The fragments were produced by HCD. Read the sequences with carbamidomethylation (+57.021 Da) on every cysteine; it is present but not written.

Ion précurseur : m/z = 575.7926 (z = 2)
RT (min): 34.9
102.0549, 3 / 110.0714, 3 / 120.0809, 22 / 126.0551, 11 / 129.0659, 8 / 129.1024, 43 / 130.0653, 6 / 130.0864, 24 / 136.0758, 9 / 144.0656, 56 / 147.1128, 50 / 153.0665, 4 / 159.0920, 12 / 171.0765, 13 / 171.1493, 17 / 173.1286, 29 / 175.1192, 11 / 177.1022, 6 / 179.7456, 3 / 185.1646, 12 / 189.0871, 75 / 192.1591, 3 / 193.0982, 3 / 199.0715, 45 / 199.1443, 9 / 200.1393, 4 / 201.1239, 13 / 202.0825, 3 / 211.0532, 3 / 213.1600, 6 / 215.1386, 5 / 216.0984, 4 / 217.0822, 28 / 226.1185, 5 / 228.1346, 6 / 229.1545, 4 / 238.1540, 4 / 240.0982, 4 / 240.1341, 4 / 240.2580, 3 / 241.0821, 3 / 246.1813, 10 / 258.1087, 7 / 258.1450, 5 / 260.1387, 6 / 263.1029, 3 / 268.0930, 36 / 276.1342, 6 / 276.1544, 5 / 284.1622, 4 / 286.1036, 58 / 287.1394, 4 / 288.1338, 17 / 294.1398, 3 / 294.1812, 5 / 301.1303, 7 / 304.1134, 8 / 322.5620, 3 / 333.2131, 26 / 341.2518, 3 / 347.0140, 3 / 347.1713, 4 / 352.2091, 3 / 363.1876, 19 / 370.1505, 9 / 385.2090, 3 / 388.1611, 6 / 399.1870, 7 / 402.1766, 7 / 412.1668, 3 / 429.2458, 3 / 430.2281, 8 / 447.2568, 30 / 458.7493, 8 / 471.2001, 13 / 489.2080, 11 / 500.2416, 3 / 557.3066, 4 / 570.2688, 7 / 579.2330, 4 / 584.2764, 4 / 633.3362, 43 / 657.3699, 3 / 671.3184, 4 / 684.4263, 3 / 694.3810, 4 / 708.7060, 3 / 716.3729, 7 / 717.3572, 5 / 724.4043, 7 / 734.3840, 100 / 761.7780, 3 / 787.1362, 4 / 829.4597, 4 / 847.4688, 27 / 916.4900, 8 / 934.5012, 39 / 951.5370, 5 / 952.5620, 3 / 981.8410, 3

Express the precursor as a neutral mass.
By the relation M = (m/z − 1.00728) × 2, M is 1149.571 Da.

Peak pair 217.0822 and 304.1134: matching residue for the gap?
The distance between the peaks is 87.0312, which fits the residue mass of serine (S), 87.0320.

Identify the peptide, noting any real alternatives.
DTSLTWNSVK (0.99)

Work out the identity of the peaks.
y6 at 734.3840, a2 at 189.0871, b3-H2O at 286.1036, y1 at 147.1128, b2-H2O at 199.0715, y5 at 633.3362, y1-H2O at 129.1024, y8 at 934.5012, y4 at 447.2568, int SL-CO at 173.1286, b2 at 217.0822, y7 at 847.4688, y3 at 333.2131, y1-NH3 at 130.0864, int TW at 288.1338, int SL at 201.1239, immonium W at 159.0920, int TWNS at 489.2080, y2 at 246.1813, int WNS-H2O at 370.1505, y8-H2O at 916.4900, b3 at 304.1134, y4-NH3 at 430.2281, y8-H2O++ at 458.7493, y6-H2O at 716.3729, int WN at 301.1303, b4-H2O at 399.1870, int TWN at 402.1766, int WNS at 388.1611, int TW-CO at 260.1387, int LT at 215.1386, y6-NH3 at 717.3572, y2-NH3 at 229.1545, y7-H2O at 829.4597, y4-H2O at 429.2458, int NS at 202.0825

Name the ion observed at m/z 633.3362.
The annotation at m/z 633.3362 is y5, which stands for the last 5 residues (WNSVK), charge 1+.

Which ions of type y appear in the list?
y1, y2, y3, y4, y5, y6, y7 and y8.